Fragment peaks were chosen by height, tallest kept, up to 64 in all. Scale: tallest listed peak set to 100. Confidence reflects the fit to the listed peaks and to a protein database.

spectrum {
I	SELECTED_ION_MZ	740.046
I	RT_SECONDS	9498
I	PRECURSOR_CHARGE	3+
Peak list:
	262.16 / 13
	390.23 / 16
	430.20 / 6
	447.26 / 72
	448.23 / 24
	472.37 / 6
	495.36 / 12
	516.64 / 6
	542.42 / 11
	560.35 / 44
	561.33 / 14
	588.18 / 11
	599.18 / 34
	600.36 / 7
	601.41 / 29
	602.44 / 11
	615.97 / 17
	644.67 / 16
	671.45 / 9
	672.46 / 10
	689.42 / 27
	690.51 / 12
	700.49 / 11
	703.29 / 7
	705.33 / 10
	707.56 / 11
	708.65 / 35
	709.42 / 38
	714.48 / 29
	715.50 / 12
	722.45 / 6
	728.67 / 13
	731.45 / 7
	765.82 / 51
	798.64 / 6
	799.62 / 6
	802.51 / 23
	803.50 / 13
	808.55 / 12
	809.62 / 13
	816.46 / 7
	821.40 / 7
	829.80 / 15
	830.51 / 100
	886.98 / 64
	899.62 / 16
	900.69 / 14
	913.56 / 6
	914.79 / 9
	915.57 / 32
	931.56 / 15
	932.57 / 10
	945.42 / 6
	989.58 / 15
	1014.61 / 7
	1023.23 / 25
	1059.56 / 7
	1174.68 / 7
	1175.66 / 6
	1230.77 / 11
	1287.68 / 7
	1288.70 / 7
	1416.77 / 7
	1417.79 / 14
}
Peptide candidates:
1. [TMT6plex]-ELEIGQDC[Carbamidomethyl]LELELGQSR [0.99]
Modifications: a TMT 6/10/11-plex tag on the N-terminus and carbamidomethylation on C8 | Formula: C90[13C]4H157N24[15N]O34S | Calculated monoisotopic mass: 2217.1150 Da | Bonds covered: 13 of 16 | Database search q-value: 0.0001 | Species: Homo sapiens
What each peak is: 447.26 [y4+], 765.82 [b11++], 560.35 [y5+], 708.65 [b10++], 714.48 [b4+], 601.41 [b3+], 689.42 [y6+], 448.23 [y4+ 13C], 802.51 [y7+], 644.67 [b9++], 899.62 [b6+], 390.23 [y3+], 931.56 [y8+], 829.80 [b12++], 561.33 [y5+ 13C], 262.16 [y2+], 803.50 [y7+ 13C], 809.62 [y14++], 690.51 [y6+ 13C], 715.50 [b4+ 13C], 602.44 [b3+ 13C], 542.42 [y5-H2O+], 588.18 [b8++], 932.57 [y8+ 13C], 672.46 [y6-NH3+], 671.45 [y6-H2O+], 1014.61 [b7+], 1287.68 [b9+], 1174.68 [b8+], 1416.77 [b10+], 430.20 [y4-NH3+], 1175.66 [b8+ 13C], 472.37 [b2+], 913.56 [y8-H2O+]

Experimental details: Taxonomy: Homo sapiens. Conditions of this sample: run type: fraction series; strain: Jurkat; material: cells; health: T-cell acute lymphoblastic leukemia cell line; time: 4 hours; tmt channels: vehicle (DMSO) x3, ALV1 1 µM, ALV2 1 µM; fraction: 12. Protein cleavage by trypsin. Instrument: Orbitrap Fusion Lumos (fragmentation by CID). Fragment m/z values are accurate only to about 0.5.